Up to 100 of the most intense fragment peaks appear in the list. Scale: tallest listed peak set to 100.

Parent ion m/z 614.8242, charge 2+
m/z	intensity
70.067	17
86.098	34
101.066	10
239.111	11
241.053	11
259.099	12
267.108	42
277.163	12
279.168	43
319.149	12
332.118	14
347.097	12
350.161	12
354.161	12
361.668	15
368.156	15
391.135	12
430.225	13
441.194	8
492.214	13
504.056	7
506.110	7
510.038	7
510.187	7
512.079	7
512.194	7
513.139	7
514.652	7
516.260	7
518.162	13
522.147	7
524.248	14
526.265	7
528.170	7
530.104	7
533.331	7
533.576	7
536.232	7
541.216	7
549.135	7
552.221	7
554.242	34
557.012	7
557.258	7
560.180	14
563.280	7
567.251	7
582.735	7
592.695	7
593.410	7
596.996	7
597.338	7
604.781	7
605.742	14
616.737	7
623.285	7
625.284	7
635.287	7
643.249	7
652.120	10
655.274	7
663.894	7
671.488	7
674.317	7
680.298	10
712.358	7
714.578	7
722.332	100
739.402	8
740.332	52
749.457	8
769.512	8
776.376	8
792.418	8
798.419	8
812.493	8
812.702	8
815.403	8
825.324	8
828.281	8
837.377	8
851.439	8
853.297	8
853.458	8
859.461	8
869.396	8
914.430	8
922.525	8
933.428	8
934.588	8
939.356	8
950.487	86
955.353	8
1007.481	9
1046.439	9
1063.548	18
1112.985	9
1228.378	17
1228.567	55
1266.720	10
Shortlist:
1. HETWVSPLLF - 99%
Formula: C60H85N13O15; Calculated mass: 1227.6288 Da; Error: +4.1 ppm; Protein: tRNA (32-2'-O)-methyltransferase regulator THADA (THADA, Q6YHU6); Location: 523-532; Protein's organism: Homo sapiens; Neutral mass: 1227.634 Da
Interpreted peaks: 70.067 -> P immonium; 86.098 -> L/I immonium; 239.111 -> a2; 267.108 -> b2; 279.168 -> y2; 361.668 -> b6-H2O(2+); 368.156 -> b3; 536.232 -> b4-H2O; 554.242 -> b4; 635.287 -> b5-H2O; 722.332 -> b6-H2O; 740.332 -> b6; 837.377 -> b7; 950.487 -> b8; 1063.548 -> b9

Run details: The material is from Homo sapiens. Conditions of this sample: strain: LCL 721.220; material: B-lymphoblast cell line; genotype: HLA-B*44:05 with tapasin; extract: MHC class I immunoaffinity purified peptides, acid eluted; fraction: 4. Keep in mind that nobody digested this sample with a protease before measuring it. Note that the instrument was TripleTOF 5600.